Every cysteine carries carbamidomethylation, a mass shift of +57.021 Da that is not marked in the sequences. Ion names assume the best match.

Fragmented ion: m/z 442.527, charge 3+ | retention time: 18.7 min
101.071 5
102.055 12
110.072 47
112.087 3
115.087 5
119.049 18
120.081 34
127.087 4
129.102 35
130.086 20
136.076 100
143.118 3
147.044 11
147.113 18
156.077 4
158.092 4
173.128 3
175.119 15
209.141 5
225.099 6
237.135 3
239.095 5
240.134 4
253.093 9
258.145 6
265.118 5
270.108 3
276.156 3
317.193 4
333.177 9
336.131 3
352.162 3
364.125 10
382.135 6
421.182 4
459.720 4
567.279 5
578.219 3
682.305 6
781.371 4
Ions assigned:
| m/z | ion |
|---|---|
| 147.113 | y1 |
| 276.156 | y2 |
| 333.177 | y3 |
| 567.279 | y5 |
| 682.305 | y6 |
| 781.371 | y7 |
| 459.720 | y8^2 |
| 129.102 | y1-H2O |
| 130.086 | y1-NH3 |
| 258.145 | y2-H2O |
| 265.118 | a2 |
| 209.141 | internal-HV-CO |
| 225.099 | internal-DH-CO |
| 237.135 | internal-HV |
| 253.093 | internal-DH |
| 352.162 | internal-DHV |
| 364.125 | internal-EDH-H2O |
| 382.135 | internal-EDH |
| 102.055 | Imm-E |
| 110.072 | Imm-H |
| 120.081 | Imm-F |
| 136.076 | Imm-Y |
Likeliest peptide: YEDHVDSFGEK
Confidence: 99%
PTMs: none
Elemental formula: C58H80N14O22
Theoretical neutral mass: 1324.5572 Da
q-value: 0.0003
Measured neutral mass: 1324.559 Da
Order not fixed by the main ion series: Y1-D3, S7-F8

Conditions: Cleaved with trypsin. Fragmentation mode: HCD.